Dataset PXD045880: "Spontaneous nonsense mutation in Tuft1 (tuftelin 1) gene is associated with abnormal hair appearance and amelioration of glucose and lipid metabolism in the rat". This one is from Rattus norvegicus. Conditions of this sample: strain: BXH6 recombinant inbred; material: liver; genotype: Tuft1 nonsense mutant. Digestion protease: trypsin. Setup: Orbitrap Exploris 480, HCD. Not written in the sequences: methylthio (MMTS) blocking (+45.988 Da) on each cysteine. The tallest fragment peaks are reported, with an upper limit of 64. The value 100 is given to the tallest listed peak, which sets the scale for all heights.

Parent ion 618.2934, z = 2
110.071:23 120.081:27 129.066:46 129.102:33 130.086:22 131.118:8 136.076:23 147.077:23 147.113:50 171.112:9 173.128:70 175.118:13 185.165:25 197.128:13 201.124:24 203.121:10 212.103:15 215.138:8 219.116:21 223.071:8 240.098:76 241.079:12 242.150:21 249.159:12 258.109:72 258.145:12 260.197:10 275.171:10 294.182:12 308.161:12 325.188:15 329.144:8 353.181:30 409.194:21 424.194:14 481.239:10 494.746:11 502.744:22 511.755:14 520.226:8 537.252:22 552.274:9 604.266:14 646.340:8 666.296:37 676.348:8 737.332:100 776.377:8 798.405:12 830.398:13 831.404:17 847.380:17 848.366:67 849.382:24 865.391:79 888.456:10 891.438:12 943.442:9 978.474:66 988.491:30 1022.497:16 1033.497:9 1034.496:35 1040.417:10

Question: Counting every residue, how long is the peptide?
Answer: 10 residues.

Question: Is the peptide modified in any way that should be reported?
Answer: No, there is none to report.

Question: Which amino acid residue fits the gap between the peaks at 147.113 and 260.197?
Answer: The gap equals 113.084 and corresponds to leucine or isoleucine (L/I), which has a residue mass of 113.084.

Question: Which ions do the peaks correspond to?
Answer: 147.113 y1 | 260.197 y2 | 409.194 y3 | 537.252 y4 | 666.296 y5 | 737.332 y6 | 865.391 y7 | 978.474 y8 | 258.109 b2 | 129.102 y1-H2O | 130.086 y1-NH3 | 520.226 y4-NH3 | 847.380 y7-H2O | 848.366 y7-NH3 | 424.194 y7-H2O++ | 240.098 b2-H2O | 241.079 b2-NH3 | 353.181 b3-H2O | 481.239 b4-H2O | 552.274 b5-H2O | 242.150 int QI | 329.144 int QAE

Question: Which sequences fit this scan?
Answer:
- EQIQAEQCLK 99%